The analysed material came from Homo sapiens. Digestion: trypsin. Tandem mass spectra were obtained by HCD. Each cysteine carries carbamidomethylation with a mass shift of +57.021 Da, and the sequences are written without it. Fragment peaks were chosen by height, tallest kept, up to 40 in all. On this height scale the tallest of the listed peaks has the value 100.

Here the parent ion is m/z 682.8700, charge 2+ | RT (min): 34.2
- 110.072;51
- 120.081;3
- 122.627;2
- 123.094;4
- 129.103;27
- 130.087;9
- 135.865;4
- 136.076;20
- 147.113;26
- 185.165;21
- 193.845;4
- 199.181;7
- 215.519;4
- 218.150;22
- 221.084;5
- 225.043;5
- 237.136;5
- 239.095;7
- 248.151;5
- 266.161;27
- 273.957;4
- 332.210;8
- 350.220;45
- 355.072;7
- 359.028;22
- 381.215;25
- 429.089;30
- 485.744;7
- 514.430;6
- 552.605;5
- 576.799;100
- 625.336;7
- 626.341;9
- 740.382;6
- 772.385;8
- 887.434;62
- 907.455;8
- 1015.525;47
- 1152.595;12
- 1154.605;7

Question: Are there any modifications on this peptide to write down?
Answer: No modification to report.

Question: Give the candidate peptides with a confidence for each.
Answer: LVHKFDLMYAK (secure)

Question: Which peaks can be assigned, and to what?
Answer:
y9++	576.799
y7	887.434
immonium H	110.072
y8	1015.525
b3	350.220
y1-H2O	129.103
int HK	266.161
y1	147.113
y3	381.215
y2	218.150
a2	185.165
immonium Y	136.076
y9	1152.595
y1-NH3	130.087
y10++	626.341
b3-H2O	332.210
y5	625.336
int VH	237.136
immonium F	120.081

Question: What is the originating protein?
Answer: Tubulin alpha-3E chain (TUBA3E, Q6PEY2), residues 391 to 401.

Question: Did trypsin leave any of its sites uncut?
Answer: Count: 1. Location: after K4.